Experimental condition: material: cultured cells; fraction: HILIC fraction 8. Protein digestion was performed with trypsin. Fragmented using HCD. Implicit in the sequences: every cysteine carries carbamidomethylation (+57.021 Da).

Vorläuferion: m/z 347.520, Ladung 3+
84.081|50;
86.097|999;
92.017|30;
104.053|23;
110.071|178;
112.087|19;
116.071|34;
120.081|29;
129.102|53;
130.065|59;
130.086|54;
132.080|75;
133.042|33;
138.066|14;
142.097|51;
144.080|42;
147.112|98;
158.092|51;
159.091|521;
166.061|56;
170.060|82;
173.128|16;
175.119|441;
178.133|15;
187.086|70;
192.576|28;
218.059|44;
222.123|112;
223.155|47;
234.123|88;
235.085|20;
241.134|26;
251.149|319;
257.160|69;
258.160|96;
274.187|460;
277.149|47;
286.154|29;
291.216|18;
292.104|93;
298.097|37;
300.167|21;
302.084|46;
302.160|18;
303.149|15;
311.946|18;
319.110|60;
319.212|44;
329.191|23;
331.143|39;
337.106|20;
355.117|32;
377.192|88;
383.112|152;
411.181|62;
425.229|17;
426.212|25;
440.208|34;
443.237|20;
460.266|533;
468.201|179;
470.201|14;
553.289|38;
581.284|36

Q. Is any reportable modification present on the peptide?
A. Modifications to report: none.

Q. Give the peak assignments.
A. 175.119 is y(1), 274.187 is y(2), 460.266 is y(3), 251.149 is b(2), 411.181 is b(3), 468.201 is b(4), 581.284 is b(5), 158.092 is y(1)-NH3, 257.160 is y(2)-NH3, 443.237 is y(3)-NH3, 222.123 is y(3)-NH3 2+, 223.155 is a(2), 440.208 is a(4), 553.289 is a(5), 218.059 is int CG, 258.160 is int WV-CO, 286.154 is int WV, 298.097 is int HC, 331.143 is int CGL, 355.117 is int HCG, 86.097 is immonium L/I, 110.071 is immonium H, 112.087 is immonium R-NH3, 133.042 is immonium C(cam), 159.091 is immonium W

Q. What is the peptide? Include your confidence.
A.
#1 LHCGLWVR	secure

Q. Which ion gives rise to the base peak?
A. m/z: 86.097 | Ion: immonium L/I | Description: the immonium ion of leucine or isoleucine

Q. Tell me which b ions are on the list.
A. b2, b3, b4 and b5.

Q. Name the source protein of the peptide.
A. Large ribosomal subunit protein bL35m (MRPL35, Q9NZE8), residues 117 to 124.

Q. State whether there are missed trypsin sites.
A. No.